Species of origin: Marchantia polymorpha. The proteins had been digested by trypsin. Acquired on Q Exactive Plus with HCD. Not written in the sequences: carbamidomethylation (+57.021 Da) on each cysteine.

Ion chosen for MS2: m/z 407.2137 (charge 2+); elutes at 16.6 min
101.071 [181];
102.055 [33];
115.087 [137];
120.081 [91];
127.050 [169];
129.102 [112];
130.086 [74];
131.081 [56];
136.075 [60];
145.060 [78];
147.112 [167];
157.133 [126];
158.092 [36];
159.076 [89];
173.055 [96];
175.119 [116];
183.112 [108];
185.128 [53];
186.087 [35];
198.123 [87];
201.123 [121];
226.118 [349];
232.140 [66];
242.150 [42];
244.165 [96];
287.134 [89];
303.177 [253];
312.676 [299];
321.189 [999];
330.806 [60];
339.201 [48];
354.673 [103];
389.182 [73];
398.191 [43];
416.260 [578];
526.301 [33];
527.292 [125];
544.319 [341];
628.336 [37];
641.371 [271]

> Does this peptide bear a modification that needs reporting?
None to report.

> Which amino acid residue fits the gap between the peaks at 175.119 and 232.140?
The gap is 57.021, which matches glycine (G), residue mass 57.021.

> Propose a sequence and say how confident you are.
  GDPQLAGR (firm, 99%)

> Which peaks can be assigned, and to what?
175.119,y1+
232.140,y2+
303.177,y3+
416.260,y4+
544.319,y5+
641.371,y6+
321.189,y6++
173.055,b2+
158.092,y1-NH3+
527.292,y5-NH3+
312.676,y6-NH3++
145.060,a2+
157.133,internal LA-CO
185.128,internal LA
198.123,internal PQ-CO
226.118,internal PQ
242.150,internal QL
339.201,internal PQL
101.071,imm(Q)

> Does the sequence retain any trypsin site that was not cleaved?
None were missed.

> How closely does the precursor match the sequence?
Referenced to the computed m/z of 407.2143, the error is -1.5 ppm.

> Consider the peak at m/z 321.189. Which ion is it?
The peak at m/z 321.189 is the ion y6++, which here means the last 6 residues (PQLAGR), charge 2+.

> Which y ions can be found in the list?
y1, y2, y3, y4, y5 and y6.